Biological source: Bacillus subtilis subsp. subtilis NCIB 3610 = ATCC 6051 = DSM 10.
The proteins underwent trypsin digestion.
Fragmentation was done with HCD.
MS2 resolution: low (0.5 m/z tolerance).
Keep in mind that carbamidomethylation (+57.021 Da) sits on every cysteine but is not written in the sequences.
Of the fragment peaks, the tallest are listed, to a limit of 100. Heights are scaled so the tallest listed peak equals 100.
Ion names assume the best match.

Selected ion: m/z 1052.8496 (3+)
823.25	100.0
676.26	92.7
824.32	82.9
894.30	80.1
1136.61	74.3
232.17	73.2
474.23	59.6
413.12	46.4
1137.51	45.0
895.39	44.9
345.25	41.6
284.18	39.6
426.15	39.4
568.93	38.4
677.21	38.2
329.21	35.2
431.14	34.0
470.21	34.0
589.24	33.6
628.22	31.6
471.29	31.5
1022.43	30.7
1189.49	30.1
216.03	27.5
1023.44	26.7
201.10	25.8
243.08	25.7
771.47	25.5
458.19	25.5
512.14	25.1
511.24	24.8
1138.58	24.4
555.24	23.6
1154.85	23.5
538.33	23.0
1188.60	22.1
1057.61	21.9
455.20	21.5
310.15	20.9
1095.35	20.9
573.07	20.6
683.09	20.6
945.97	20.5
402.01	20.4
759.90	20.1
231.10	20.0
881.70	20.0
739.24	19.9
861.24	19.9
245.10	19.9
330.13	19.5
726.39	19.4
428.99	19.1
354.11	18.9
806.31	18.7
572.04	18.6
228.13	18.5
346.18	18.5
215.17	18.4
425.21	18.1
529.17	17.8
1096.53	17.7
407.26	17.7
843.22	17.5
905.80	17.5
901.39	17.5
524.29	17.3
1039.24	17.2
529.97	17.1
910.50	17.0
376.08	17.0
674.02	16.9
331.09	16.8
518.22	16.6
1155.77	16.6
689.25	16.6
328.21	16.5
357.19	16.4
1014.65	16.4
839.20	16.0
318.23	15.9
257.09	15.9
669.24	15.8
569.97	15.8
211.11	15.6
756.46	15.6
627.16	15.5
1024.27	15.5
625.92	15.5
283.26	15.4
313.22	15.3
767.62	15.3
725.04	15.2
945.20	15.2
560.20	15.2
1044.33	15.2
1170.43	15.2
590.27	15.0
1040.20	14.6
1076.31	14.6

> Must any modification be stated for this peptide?
No, none to report.

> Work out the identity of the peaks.
232.17 y2, 345.25 y3, 474.23 y4, 589.24 y5, 676.26 y6, 823.25 y7, 894.30 y8, 1022.43 y9, 1136.61 y10, 568.93 y10 2+, 910.50 y16 2+, 201.10 b2, 431.14 b4, 518.22 b5, 806.31 y7-NH3, 413.12 b4-H2O, 628.22 b6-H2O, 1189.49 b11-NH3, 590.27 y5 13C, 677.21 y6 13C, 895.39 y8 13C, 1137.51 y10 13C

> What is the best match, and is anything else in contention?
SITESQNTTLMMIITNLENQAFSDELGR
Assignment confidence: 0.99

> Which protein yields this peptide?
Cortical fragment-lytic enzyme (sleL, P37531), residues 157 to 184; number of other genes with the same peptide: 1.